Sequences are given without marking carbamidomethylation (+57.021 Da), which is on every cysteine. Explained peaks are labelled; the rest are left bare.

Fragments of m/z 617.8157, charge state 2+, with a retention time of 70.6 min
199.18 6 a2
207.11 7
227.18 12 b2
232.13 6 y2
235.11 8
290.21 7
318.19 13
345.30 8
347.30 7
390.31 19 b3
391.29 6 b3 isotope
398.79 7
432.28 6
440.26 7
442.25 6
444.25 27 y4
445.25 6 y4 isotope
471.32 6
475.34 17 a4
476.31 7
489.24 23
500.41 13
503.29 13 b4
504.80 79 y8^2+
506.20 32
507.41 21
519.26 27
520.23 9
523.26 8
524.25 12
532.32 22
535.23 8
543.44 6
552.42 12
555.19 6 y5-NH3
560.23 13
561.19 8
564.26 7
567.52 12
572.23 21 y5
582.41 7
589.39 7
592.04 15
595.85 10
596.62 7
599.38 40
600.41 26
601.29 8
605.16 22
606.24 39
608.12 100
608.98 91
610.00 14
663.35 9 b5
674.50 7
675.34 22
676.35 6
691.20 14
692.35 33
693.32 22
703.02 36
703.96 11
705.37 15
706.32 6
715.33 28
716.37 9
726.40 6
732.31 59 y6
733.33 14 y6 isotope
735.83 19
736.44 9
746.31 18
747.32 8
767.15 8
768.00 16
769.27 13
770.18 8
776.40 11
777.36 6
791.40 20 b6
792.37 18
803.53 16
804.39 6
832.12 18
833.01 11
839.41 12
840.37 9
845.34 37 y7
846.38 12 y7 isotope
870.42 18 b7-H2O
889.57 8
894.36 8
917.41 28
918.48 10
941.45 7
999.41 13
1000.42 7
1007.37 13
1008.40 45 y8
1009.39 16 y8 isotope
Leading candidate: ILYICQPDGR 99%
Modifications: only the fixed ones
Chemical formula: C54H87N15O16S
Bonds covered: 6 of 9
Order not fixed by the main ion series: P7-D8, G9-R10

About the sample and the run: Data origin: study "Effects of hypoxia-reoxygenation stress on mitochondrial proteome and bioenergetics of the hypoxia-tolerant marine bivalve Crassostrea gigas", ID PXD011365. Organism of origin: Magallana gigas. Experimental condition: material: gill mitochondria; extract: phosphoprotein-enriched mitochondrial proteins. enzyme=trypsin. Fragmented using CID. MS2 resolution: low (0.5 m/z tolerance).